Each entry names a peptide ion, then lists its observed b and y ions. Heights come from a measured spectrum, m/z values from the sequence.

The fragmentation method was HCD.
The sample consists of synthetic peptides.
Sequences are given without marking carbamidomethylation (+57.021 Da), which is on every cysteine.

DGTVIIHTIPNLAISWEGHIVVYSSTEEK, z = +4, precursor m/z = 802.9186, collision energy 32
#1 147.113,32 = y(1)
#2 173.056,8 = b(2)
#3 274.103,20 = b(3)
#4 276.155,23 = y(2)
#5 373.172,18 = b(4)
#6 486.256,18 = b(5)
#7 581.317,21 = b(11) 2+
#8 593.278,17 = y(5)
#9 599.340,12 = b(6)
#10 637.859,21 = b(12) 2+
#11 673.377,8 = b(13) 2+
#12 674.841,24 = y(12) 2+
#13 680.310,39 = y(6)
#14 736.399,24 = b(7)
#15 739.362,24 = y(13) 2+
#16 753.715,15 = y(20) 3+
#17 832.402,36 = y(14) 2+
#18 837.446,40 = b(8)
#19 843.373,61 = y(7)
#20 875.918,100 = y(15) 2+
#21 908.473,8 = y(24) 3+
#22 942.441,64 = y(8)
#23 950.531,67 = b(9)
#24 967.978,76 = y(17) 2+
#25 1024.520,20 = y(18) 2+
#26 1041.510,79 = y(9)
#27 1081.542,14 = y(19) 2+
#28 1130.068,42 = y(20) 2+
#29 1154.594,37 = y(10)
#30 1161.626,48 = b(11)
#31 1291.653,14 = y(11)
#32 1345.747,11 = b(13)
#33 1348.674,24 = y(12)
#34 1477.717,14 = y(13)
#35 1750.828,11 = y(15)

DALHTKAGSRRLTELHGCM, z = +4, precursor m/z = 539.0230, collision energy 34
#1 150.058,20 = y(1)
#2 187.071,14 = b(2)
#3 300.155,2 = b(3)
#4 310.089,14 = y(2)
#5 367.110,4 = y(3)
#6 437.214,4 = b(4)
#7 504.169,2 = y(4)
#8 512.946,6 = b(14) 3+
#9 539.277,100 = y(14) 3+
#10 550.641,6 = b(15) 3+
#11 572.959,19 = y(15) 3+
#12 596.327,14 = b(16) 3+
#13 597.329,6 = b(11) 2+
#14 615.334,25 = b(17) 3+
#15 618.646,40 = y(16) 3+
#16 636.819,1 = y(10) 2+
#17 656.340,13 = y(17) 3+
#18 668.678,8 = b(18) 3+
#19 704.394,4 = b(13) 2+
#20 708.845,1 = y(12) 2+
#21 768.916,7 = b(14) 2+
#22 808.411,4 = y(14) 2+
#23 825.458,8 = b(15) 2+
#24 858.935,7 = y(15) 2+

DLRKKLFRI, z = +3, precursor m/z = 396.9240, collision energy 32
#1 132.102,3 = y(1)
#2 229.118,3 = b(2)
#3 274.681,2 = y(4) 2+
#4 288.203,6 = y(2)
#5 321.208,26 = b(5) 2+
#6 338.729,3 = y(5) 2+
#7 377.750,9 = b(6) 2+
#8 385.219,8 = b(3)
#9 402.776,2 = y(6) 2+
#10 435.271,100 = y(3)
#11 480.827,25 = y(7) 2+
#12 513.314,19 = b(4)
#13 537.369,6 = y(8) 2+
#14 548.355,78 = y(4)
#15 641.409,11 = b(5)
#16 676.450,9 = y(5)

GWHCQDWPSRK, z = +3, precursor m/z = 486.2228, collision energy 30
#1 147.113,3 = y(1)
#2 244.108,4 = b(2)
#3 244.153,18 = y(4) 2+
#4 337.193,7 = y(5) 2+
#5 381.167,9 = b(3)
#6 390.246,11 = y(3)
#7 392.645,3 = b(6) 2+
#8 487.299,100 = y(4)
#9 538.751,5 = y(8) 2+
#10 607.280,13 = y(9) 2+
#11 669.256,3 = b(5)
#12 673.378,9 = y(5)
#13 784.283,26 = b(6)
#14 788.405,3 = y(6)
#15 916.464,1 = y(7)
#16 970.362,2 = b(7)
#17 1076.494,1 = y(8)

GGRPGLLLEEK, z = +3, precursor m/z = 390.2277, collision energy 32
#1 147.113,35 = y(1)
#2 213.116,2 = b(5) 2+
#3 259.645,3 = y(4) 2+
#4 269.658,8 = b(6) 2+
#5 271.151,25 = b(3)
#6 276.155,45 = y(2)
#7 316.187,1 = y(5) 2+
#8 326.200,4 = b(7) 2+
#9 368.204,1 = b(4)
#10 405.198,22 = y(3)
#11 425.226,47 = b(5)
#12 518.282,61 = y(4)
#13 538.310,100 = b(6)
#14 556.327,1 = y(10) 2+
#15 631.366,14 = y(5)
#16 651.394,22 = b(7)

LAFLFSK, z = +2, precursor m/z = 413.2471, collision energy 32
#1 147.113,23 = y(1)
#2 185.128,47 = b(2)
#3 234.145,82 = y(2)
#4 321.186,2 = y(5) 2+
#5 332.197,37 = b(3)
#6 381.213,100 = y(3)
#7 494.297,44 = y(4)
#8 641.366,91 = y(5)
#9 712.403,72 = y(6)

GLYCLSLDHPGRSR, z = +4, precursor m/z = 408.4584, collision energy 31
#1 171.113,9 = b(2)
#2 175.119,6 = y(1)
#3 237.133,1 = y(6) 3+
#4 262.151,2 = y(2)
#5 286.667,17 = y(5) 2+
#6 334.176,2 = b(3)
#7 342.181,2 = y(9) 3+
#8 355.196,100 = y(6) 2+
#9 379.876,1 = y(10) 3+
#10 412.710,13 = y(7) 2+
#11 433.219,3 = y(11) 3+
#12 469.252,15 = y(8) 2+
#13 475.274,3 = y(4)
#14 512.768,83 = y(9) 2+
#15 569.310,63 = y(10) 2+
#16 572.326,16 = y(5)
#17 649.325,30 = y(11) 2+
#18 709.385,4 = y(6)

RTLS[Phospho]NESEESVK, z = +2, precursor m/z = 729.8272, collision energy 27
#1 147.113,100 = y(1)
#2 246.181,42 = y(2)
#3 258.156,19 = b(2)
#4 333.213,78 = y(3)
#5 371.240,19 = b(3)
#6 462.256,37 = y(4)
#7 563.724,7 = b(9) 2+
#8 591.298,34 = y(5)
#9 607.240,10 = b(10) 2+
#10 997.399,14 = b(8)
#11 1088.414,12 = y(9)
#12 1126.441,33 = b(9)
#13 1201.498,7 = y(10)
#14 1213.473,14 = b(10)
#15 1312.542,25 = b(11)

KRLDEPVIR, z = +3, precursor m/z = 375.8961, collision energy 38
#1 175.119,82 = y(1)
#2 199.647,1 = b(3) 2+
#3 242.666,19 = y(4) 2+
#4 257.161,7 = b(4) 2+
#5 285.203,9 = b(2)
#6 288.203,85 = y(2)
#7 321.682,1 = b(5) 2+
#8 370.208,3 = b(6) 2+
#9 387.271,100 = y(3)
#10 398.287,12 = b(3)
#11 484.324,94 = y(4)
#12 499.293,3 = y(8) 2+
#13 513.314,43 = b(4)
#14 613.367,5 = y(5)
#15 642.357,14 = b(5)

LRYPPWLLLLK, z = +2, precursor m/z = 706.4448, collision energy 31
#1 147.113,36 = y(1)
#2 260.197,55 = y(2)
#3 270.192,14 = b(2)
#4 373.281,27 = y(3)
#5 407.224,9 = b(6) 2+
#6 433.256,9 = b(3)
#7 463.766,100 = b(7) 2+
#8 486.365,14 = y(4)
#9 520.308,82 = b(8) 2+
#10 576.850,23 = b(9) 2+
#11 813.441,36 = b(6)
#12 926.525,86 = b(7)
#13 979.634,14 = y(8)
#14 1039.609,82 = b(8)
#15 1142.697,14 = y(9)
#16 1152.693,64 = b(9)
#17 1265.777,27 = b(10)

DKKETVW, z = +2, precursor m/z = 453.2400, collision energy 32
#1 205.097,100 = y(1)
#2 244.129,8 = b(2)
#3 304.166,8 = y(2)
#4 372.224,8 = b(3)
#5 395.727,5 = y(6) 2+
#6 501.267,12 = b(4)
#7 602.314,13 = b(5)
#8 662.351,11 = y(5)
#9 701.383,43 = b(6)

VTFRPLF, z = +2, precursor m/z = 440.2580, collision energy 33
#1 166.086,12 = y(1)
#2 201.123,17 = b(2)
#3 279.170,3 = y(2)
#4 376.223,14 = y(3)
#5 504.293,4 = b(4)
#6 532.324,15 = y(4)
#7 679.393,100 = y(5)
#8 714.430,6 = b(6)
#9 780.440,100 = y(6)